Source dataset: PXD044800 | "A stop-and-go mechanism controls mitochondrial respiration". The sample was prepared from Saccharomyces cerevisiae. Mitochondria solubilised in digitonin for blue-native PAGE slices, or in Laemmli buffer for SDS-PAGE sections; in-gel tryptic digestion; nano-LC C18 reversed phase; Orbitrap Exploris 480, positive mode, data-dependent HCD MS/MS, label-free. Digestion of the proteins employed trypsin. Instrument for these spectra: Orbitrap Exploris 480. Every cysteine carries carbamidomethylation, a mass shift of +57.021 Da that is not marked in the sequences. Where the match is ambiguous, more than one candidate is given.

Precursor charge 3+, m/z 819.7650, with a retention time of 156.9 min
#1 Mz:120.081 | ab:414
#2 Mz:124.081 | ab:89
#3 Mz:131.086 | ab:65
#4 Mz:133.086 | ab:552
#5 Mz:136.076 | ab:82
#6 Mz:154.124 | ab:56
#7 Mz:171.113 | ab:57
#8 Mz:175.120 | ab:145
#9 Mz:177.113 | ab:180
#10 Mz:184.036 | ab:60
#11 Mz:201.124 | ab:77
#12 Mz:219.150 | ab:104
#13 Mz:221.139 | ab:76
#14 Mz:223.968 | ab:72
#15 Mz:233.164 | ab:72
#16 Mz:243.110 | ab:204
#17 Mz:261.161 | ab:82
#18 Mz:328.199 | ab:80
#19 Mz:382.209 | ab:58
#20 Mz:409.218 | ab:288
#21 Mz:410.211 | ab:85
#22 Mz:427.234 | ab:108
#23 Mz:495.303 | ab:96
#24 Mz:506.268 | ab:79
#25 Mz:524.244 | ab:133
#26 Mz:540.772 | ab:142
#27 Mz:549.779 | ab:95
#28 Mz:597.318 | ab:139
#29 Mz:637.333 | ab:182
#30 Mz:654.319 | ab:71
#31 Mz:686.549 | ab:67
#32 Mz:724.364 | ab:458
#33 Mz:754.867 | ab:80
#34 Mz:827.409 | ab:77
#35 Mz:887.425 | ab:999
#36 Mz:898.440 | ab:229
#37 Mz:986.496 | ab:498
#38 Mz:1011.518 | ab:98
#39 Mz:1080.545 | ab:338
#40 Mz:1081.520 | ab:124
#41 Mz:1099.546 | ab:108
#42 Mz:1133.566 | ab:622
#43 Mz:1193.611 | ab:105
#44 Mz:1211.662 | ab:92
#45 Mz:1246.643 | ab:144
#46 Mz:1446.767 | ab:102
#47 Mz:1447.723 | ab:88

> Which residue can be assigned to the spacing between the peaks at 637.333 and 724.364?
It works out to 87.031, which fits serine (S) (residue mass 87.032).

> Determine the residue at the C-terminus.
Arginine (R)

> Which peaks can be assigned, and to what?
mz,ion
175.120,y1
409.218,y3
524.244,y4
637.333,y5
724.364,y6
887.425,y7
986.496,y8
1133.566,y9
1246.643,y10
1446.767,y12
1193.611,y24^2
243.110,b3
427.234,b5
827.409,b11
898.440,b12
1011.518,b13
1211.662,b15
410.211,b5-NH3
1080.545,b14-H2O
1081.520,b14-NH3
201.124,int(LS)
233.164,int(LF-CO)
261.161,int(LF)
120.081,immonium F
136.076,immonium Y

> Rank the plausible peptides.
AGNLASGGAAGALSLLFVYSLDYAR
Probability correct: 99%
Close rivals: nothing close

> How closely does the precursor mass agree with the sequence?
Expected m/z 819.7639; deviation +1.3 ppm.

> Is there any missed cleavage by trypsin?
Missed cleavages: none.

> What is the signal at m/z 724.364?
m/z 724.364, ion y6, the last 6 residues (SLDYAR), charge 1+.

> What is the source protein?
ADP,ATP carrier protein 2 (PET9, P18239), residues 128 to 152.